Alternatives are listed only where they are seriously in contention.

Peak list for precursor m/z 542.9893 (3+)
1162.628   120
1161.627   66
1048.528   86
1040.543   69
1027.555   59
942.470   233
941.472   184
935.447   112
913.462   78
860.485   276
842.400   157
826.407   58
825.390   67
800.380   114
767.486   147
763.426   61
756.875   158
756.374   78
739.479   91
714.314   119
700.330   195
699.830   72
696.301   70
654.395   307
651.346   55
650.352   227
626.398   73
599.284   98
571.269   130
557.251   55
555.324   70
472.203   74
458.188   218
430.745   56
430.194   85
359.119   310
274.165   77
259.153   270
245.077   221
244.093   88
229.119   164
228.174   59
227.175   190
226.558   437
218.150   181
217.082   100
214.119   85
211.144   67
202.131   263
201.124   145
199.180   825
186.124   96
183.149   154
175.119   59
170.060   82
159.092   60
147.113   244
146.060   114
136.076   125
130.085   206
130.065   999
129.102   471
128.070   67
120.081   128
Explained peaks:
m/z 175.119: y1+
m/z 650.352: y6+
m/z 763.426: y7+
m/z 860.485: y8+
m/z 430.745: y8++
m/z 555.324: b5+
m/z 654.395: b6+
m/z 767.486: b7+
m/z 626.398: a6+
m/z 739.479: a7+
Top candidate: DRVIAVIPITSTVSR
Probability: 90%
Calculated monoisotopic mass: 1625.9465 Da
Precursor error: -0.2 ppm
Explained intensity: 13%
Bond coverage: 6 of 14
Protein: DUF370 domain-containing protein (Ferpe_1262, H9UCU9)
Protein positions: 17-31
Organism: Fervidobacterium pennivorans
Stretches of unproven order: D1-A5, T10-S14

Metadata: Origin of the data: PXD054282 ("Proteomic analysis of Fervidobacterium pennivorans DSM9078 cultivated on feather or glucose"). Species sampled: Fervidobacterium pennivorans DSM 9078. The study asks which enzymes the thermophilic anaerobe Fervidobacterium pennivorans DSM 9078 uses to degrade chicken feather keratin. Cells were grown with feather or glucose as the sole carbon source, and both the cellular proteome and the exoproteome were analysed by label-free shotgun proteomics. Experimental condition: strain: DSM 9078; genome: CP003260. Digested with trypsin. The instrument was Orbitrap Exploris 480.